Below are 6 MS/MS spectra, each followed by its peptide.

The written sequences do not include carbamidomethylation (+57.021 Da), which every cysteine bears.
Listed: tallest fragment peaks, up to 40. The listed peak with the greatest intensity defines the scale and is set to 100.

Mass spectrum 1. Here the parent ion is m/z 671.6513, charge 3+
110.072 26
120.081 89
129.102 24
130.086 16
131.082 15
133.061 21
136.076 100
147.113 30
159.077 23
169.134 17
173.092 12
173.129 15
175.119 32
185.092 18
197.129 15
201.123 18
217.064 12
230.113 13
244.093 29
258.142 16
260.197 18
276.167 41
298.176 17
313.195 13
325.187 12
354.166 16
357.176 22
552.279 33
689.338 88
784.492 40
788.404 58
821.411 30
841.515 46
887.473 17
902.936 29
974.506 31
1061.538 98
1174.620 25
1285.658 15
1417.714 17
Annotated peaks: 110.072 imm(H), 120.081 imm(F), 136.076 imm(Y), 173.129 IS-CO internal, 175.119 y1, 201.123 IS internal, 244.093 DQ internal, 276.167 y2, 357.176 IDQ internal, 552.279 y4, 689.338 y5, 788.404 y6, 887.473 y7, 974.506 y8, 1061.538 y9, 1174.620 y10, 1285.658 y11-NH3, 1417.714 y12
Proposed sequence: M[Oxidation]N[Deamidated]GYIDQISSVVHFETR
Confidence: probable, 95%
Backbone bonds with an ion: 10 of 16 | Observed mass: 2011.932 Da

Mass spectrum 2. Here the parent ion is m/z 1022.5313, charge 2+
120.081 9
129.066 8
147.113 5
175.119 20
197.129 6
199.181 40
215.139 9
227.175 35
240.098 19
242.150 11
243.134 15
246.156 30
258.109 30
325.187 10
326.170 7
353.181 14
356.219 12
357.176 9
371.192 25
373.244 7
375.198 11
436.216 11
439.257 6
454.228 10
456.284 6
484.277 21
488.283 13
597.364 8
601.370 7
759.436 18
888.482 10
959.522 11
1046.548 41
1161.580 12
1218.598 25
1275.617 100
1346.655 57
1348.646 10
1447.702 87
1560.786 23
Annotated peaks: 129.066 AG internal, 175.119 y1, 197.129 LT-H2O internal, 199.181 a2, 215.139 LT internal, 227.175 b2, 240.098 EQ-H2O internal, 242.150 QL internal, 243.134 IE internal, 246.156 y2, 258.109 EQ internal, 353.181 IEQ-H2O internal, 356.219 b3, 371.192 IEQ internal, 375.198 y3, 456.284 a4, 484.277 b4, 488.283 y4, 597.364 b5, 601.370 y5, 759.436 y7, 888.482 y8, 959.522 y9, 1046.548 y10, 1161.580 y11, 1218.598 y12, 1275.617 y13, 1346.655 y14, 1447.702 y15, 1560.786 y16
Proposed sequence: LIEQLTAGGDSAESALLEAR
Confidence: secure, 99%
Backbone bonds with an ion: 17 of 19 | Observed mass: 2043.048 Da | Termini: one end was not made by the enzyme

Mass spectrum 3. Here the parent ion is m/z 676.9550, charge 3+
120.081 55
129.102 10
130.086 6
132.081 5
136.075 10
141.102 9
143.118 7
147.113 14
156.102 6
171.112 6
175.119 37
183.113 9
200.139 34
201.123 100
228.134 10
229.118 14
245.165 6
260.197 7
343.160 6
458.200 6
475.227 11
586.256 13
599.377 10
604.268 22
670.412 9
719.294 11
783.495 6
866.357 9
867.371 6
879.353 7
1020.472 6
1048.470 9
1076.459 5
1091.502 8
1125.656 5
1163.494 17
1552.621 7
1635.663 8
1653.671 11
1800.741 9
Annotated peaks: 120.081 imm(F), 136.075 imm(Y), 143.118 GL-CO internal, 171.112 GL internal, 175.119 y1, 201.123 a2, 229.118 b2, 458.200 y4-NH3, 475.227 y4, 586.256 y5-H2O, 604.268 y5, 719.294 y6, 866.357 y7, 1163.494 b10, 1552.621 y13, 1635.663 y14-H2O, 1653.671 y14, 1800.741 y15
Proposed sequence: DIFTGLYSLDFDENGER and a calcium ion in place of two protons (+37.947 Da), position not fixed by the fragments
Confidence: probable, 90%
Observed mass: 2027.843 Da

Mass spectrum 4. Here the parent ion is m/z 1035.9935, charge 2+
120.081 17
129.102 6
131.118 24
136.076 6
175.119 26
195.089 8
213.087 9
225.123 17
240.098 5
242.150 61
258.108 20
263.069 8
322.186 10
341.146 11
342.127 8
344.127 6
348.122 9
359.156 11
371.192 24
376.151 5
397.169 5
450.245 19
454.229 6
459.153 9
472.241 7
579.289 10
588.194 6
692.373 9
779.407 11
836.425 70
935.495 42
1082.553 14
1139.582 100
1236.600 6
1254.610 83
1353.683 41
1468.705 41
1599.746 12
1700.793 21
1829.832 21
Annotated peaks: 120.081 imm(F), 175.119 y1, 225.123 b2-NH3, 240.098 QE-H2O internal, 242.150 b2, 258.108 QE internal, 322.186 y2, 341.146 QET-H2O internal, 348.122 TMD internal, 359.156 QET internal, 371.192 b3, 450.245 y3, 454.229 b4-H2O, 472.241 b4, 579.289 y4, 692.373 y5, 779.407 y6, 836.425 y7, 935.495 y8, 1082.553 y9, 1139.582 y10, 1236.600 y11-H2O, 1254.610 y11, 1353.683 y12, 1468.705 y13, 1599.746 y14, 1700.793 y15, 1829.832 y16
Proposed sequence: IQETMDVDGFVGSLEQFR
Confidence: secure, 99%
Backbone bonds with an ion: 16 of 17 | Observed mass: 2069.972 Da | Termini: one end was not made by the enzyme

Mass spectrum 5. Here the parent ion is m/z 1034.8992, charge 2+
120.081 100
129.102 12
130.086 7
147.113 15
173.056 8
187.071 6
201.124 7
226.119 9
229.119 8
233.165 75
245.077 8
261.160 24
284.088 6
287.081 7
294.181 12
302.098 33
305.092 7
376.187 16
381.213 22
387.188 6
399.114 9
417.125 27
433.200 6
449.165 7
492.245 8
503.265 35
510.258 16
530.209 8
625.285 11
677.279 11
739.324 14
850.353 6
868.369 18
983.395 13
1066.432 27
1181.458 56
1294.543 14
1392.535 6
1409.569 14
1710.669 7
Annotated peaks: 120.081 imm(F), 129.102 y1-H2O, 130.086 y1-NH3, 147.113 y1, 173.056 DG internal, 187.071 GE internal, 201.124 LD-CO internal, 229.119 LD internal, 233.165 a2, 245.077 ED internal, 261.160 b2, 284.088 DGE-H2O internal, 294.181 y2, 302.098 DGE internal, 376.187 b3, 381.213 y3, 417.125 DGED internal, 492.245 y4-H2O, 510.258 y4, 625.285 y5, 677.279 b6, 739.324 y6, 850.353 y7-H2O, 868.369 y7, 983.395 y8, 1066.432 y9-H3PO4, 1181.458 y10-H3PO4, 1294.543 y11-H3PO4, 1409.569 y12-H3PO4, 1710.669 y15-H3PO4
Proposed sequence: FLDGEDIDT[Phospho]DENDESFK
Confidence: secure, 99%
Backbone bonds with an ion: 11 of 16 | Observed mass: 2067.784 Da

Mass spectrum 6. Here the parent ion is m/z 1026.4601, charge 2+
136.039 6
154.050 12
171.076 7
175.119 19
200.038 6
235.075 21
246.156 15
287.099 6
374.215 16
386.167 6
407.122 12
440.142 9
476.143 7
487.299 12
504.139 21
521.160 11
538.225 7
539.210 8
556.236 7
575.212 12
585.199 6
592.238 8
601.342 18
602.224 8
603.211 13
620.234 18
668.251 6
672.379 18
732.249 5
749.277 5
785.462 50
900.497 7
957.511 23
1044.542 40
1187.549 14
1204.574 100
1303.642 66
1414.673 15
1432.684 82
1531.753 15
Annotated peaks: 171.076 b2-CH4SO, 175.119 y1, 235.075 b2, 246.156 y2, 287.099 GDN internal, 374.215 y3, 386.167 GDNV internal, 407.122 b4, 487.299 y4, 504.139 b5-NH3, 521.160 b5, 556.236 b6-CH4SO, 592.238 a6, 601.342 y5, 602.224 b6-H2O, 603.211 b6-NH3, 620.234 b6, 672.379 y6, 732.249 b7-NH3, 749.277 b7, 785.462 y7, 900.497 y8, 957.511 y9, 1044.542 y10, 1187.549 y11-NH3, 1204.574 y11, 1303.642 y12, 1414.673 y13-H2O, 1432.684 y13, 1531.753 y14
Proposed sequence: SM[Oxidation]GDNVEVCSGDLANLQAR
Confidence: secure, 99%
Backbone bonds with an ion: 16 of 18 | Observed mass: 2050.906 Da | Termini: one end was not made by the enzyme

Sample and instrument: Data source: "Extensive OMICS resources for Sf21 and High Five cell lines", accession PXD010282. The study covers Spodoptera frugiperda and Trichoplusia ni. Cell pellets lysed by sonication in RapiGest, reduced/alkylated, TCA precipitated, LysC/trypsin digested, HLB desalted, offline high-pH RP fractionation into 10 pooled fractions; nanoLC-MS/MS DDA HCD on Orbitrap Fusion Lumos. Enzyme: trypsin. Fragment m/z values are singly charged equivalents where a charge could be assigned, and as recorded otherwise.